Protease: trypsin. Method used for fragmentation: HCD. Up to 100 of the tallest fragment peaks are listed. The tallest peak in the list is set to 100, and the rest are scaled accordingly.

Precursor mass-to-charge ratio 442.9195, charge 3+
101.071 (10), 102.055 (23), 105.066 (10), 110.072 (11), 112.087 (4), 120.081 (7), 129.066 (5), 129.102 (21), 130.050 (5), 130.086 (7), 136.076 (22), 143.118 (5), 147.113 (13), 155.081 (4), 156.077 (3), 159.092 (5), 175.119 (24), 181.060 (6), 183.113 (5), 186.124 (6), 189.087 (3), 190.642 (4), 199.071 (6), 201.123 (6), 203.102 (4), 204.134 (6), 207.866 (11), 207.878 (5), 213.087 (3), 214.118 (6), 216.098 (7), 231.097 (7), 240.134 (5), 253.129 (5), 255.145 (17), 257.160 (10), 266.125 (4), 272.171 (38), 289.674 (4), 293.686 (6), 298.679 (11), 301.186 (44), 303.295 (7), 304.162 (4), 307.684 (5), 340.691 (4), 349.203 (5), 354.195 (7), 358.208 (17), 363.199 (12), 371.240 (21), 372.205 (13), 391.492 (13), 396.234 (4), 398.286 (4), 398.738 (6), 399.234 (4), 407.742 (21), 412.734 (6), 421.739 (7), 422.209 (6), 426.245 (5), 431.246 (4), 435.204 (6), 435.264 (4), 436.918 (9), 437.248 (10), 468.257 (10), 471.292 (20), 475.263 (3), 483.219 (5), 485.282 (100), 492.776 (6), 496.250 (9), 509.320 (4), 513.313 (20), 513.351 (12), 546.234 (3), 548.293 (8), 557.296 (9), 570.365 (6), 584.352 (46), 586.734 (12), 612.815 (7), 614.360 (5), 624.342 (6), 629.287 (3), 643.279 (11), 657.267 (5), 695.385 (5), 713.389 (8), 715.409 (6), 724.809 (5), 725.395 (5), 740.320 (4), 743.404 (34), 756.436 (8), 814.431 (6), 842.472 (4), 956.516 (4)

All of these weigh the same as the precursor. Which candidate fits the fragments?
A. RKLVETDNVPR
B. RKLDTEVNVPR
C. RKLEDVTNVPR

B fits best. b and y ions that find a matching peak: 9 for A, 17 for B and 9 for C.

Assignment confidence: very high, 99%
Ion assignments: 102.055: imm. E | 112.087: imm. R-NH3 | 175.119: y1 | 186.124: y3(2+) | 190.642: b3-H2O(2+) | 203.102: int TE-CO | 213.087: int TE-H2O | 214.118: int VN | 231.097: int TE | 255.145: y2-NH3 | 257.160: b4(2+) | 272.171: y2 | 298.679: b5-H2O(2+) | 307.684: b5(2+) | 363.199: b6-H2O(2+) | 371.240: y3 | 372.205: b6(2+) | 398.286: b3 | 412.734: b7-H2O(2+) | 421.739: b7(2+) | 436.918: p-H2O(3+) | 437.248: p-NH3(3+) | 468.257: y4-NH3 | 485.282: y4 | 513.313: b4 | 584.352: y5 | 614.360: b5 | 695.385: y6-H2O | 713.389: y6 | 715.409: a6 | 725.395: b6-H2O | 743.404: b6 | 842.472: b7 | 956.516: b8